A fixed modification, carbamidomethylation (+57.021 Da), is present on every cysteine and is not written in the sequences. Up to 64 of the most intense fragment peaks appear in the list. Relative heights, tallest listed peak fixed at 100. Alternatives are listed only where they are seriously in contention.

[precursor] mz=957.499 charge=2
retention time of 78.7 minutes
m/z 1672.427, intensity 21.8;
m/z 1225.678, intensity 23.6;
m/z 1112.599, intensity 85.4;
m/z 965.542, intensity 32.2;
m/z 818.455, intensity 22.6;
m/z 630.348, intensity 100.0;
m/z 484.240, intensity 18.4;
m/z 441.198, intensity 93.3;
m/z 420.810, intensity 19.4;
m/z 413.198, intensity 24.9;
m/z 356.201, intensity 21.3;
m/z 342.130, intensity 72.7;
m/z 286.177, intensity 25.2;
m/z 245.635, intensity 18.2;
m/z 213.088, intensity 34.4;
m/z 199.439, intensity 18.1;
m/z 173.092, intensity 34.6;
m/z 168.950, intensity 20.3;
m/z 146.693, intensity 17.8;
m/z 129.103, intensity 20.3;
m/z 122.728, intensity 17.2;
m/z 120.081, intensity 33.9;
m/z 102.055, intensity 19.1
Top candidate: [-17.0265]-QTEVFTLFFSDVLEKK
Reliability: fairly confident
PTMs: cyclisation to pyroglutamate on the N-terminus
Molecular formula: C91H136N18O27
Monoisotopic mass: 1912.9822 Da
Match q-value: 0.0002
Order not fixed by the main ion series: Q1-T2, F5-T6, S10-K16
Explained peaks: 102.06: immonium E, 120.08: immonium F, 129.10: y1-H2O, 213.09: b2, 342.13: b3, 441.20: b4, 818.46: y7, 965.54: y8, 1112.60: y9, 1225.68: y10

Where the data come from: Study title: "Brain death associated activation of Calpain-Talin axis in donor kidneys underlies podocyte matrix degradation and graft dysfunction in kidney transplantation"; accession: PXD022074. Sample from Homo sapiens. Experimental condition: run type: fraction series; material: kidney cortex biopsy, pooled; fraction: gel slice 05. Enzymatic digestion was performed using trypsin. Instrument of acquisition: Q Exactive HF.